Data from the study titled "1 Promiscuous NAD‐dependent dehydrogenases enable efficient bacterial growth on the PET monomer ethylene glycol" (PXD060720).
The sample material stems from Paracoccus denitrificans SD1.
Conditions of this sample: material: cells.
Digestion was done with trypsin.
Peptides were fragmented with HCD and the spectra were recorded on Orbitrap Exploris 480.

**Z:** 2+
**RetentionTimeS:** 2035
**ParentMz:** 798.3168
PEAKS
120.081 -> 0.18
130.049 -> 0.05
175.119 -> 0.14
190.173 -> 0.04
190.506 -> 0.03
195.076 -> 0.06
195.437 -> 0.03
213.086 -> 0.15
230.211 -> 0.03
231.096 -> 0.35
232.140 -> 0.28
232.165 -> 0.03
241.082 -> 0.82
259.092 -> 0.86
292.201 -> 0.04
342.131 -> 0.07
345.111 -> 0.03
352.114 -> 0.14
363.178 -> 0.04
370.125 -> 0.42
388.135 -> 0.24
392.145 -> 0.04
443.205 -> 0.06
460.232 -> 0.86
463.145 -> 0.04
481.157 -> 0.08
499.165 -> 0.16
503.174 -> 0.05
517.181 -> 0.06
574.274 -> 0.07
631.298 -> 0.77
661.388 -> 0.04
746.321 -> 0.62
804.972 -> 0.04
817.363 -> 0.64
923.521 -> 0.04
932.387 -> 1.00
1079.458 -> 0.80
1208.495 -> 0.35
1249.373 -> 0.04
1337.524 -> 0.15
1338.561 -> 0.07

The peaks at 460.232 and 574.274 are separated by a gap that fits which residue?
Difference 114.042, in line with asparagine (N) (residue mass 114.043).

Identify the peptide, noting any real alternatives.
{"EEEEFDADGNPMGR": "secure"}

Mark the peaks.
932.387,y9
259.092,b2
460.232,y4
241.082,b2-H2O
1079.458,y10
631.298,y6
817.363,y8
746.321,y7
370.125,b3-H2O
1208.495,y11
231.096,a2
232.140,y2
388.135,b3
120.081,imm F
499.165,b4-H2O
1337.524,y12
175.119,y1
574.274,y5
517.181,b4
443.205,y4-NH3
392.145,int. EFD
363.178,y3

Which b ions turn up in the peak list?
b2, b3 and b4.

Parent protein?
RNA polymerase sigma factor RpoD (rpoD, A1B9E4), residues 218 to 231.

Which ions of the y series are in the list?
y1, y2, y3, y4, y5, y6, y7, y8, y9, y10, y11 and y12.

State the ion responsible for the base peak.
m/z 932.387 = y9; the last 9 residues (DADGNPMGR), charge 1+.